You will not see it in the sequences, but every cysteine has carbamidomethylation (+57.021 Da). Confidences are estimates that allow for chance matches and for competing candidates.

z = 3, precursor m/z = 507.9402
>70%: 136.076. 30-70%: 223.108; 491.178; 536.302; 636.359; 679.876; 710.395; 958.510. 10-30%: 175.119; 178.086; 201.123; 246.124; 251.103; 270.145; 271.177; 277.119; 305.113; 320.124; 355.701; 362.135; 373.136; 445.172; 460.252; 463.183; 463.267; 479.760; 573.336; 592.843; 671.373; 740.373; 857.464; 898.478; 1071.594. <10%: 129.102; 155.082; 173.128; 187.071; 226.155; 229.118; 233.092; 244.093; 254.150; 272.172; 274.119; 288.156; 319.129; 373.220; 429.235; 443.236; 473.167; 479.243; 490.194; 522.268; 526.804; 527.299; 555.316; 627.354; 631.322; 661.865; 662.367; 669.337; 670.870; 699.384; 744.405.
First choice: YSSLLTFHLSTPR, probability 99%
Explained intensity: 63%; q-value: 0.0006; Observed mass: 1520.799 Da; Termini: one end was not made by the enzyme; Order taken from the database: none
Fragment annotation:
immonium Y 136.076
SL-CO internal 173.128
y1 175.119
SL internal 201.123
a2 223.108
b2-H2O 233.092
b2 251.103
SSL-H2O internal 270.145
y2 272.172
SSL internal 288.156
b3-H2O 320.124
y6(2+) 355.701
y3 373.220
y7(2+) 429.235
y4 460.252
y8(2+) 479.760
y9-H2O(2+) 527.299
y9(2+) 536.302
y5 573.336
y10(2+) 592.843
y11-H2O(2+) 627.354
y11(2+) 636.359
y12-H2O(2+) 670.870
y12-H2O(2+)+i 671.373
y12(2+) 679.876
y6 710.395
y7 857.464
y8 958.510
y9 1071.594

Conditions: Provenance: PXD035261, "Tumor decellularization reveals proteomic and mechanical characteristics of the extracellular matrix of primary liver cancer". The sample was obtained from Homo sapiens. The study characterizes the extracellular matrix of primary liver cancers (hepatocellular carcinoma and cholangiocarcinoma) by decellularizing tumor and adjacent liver tissue and profiling the matrix proteome, alongside mechanical testing. Tumor and adjacent non-tumor matrix scaffolds from patients were analyzed by label-free proteomics, some with repeat injections. Proteins were subjected to digestion with trypsin. Acquisition: HCD on Orbitrap Fusion Lumos.